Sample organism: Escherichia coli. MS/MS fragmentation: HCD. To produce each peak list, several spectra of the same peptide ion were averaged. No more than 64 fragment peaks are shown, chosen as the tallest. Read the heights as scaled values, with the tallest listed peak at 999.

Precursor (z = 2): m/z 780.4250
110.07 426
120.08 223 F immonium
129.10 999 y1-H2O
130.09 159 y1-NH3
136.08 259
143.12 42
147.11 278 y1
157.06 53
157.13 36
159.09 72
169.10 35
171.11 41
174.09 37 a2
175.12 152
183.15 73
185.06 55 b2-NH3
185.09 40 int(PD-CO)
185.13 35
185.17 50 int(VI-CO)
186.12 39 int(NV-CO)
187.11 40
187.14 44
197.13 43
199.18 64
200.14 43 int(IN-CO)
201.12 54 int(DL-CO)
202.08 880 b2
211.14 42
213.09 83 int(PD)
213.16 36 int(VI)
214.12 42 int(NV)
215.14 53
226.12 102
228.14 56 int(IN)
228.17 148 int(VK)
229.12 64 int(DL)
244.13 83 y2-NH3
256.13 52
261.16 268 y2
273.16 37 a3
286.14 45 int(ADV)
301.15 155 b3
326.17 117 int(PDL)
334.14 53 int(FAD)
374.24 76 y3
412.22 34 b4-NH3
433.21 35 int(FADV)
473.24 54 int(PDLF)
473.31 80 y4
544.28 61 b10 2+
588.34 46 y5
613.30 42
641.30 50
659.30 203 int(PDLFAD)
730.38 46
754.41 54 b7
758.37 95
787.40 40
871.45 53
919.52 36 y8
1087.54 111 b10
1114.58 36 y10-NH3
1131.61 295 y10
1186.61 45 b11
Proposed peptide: SNVKPDLFADVINK
Certainty: 99%
Modified residues: none
Chemical formula: C70H114N18O22
Theoretical neutral mass: 1558.8355 Da
Matched intensity: 72%
Source protein: Cytochrome bo(3) ubiquinol oxidase subunit 2 (cyoA, P0ABJ1)
Position in protein: 267-280
Taxon: Escherichia coli
Order taken from the database: S1-N2, P5-D6, F8-A9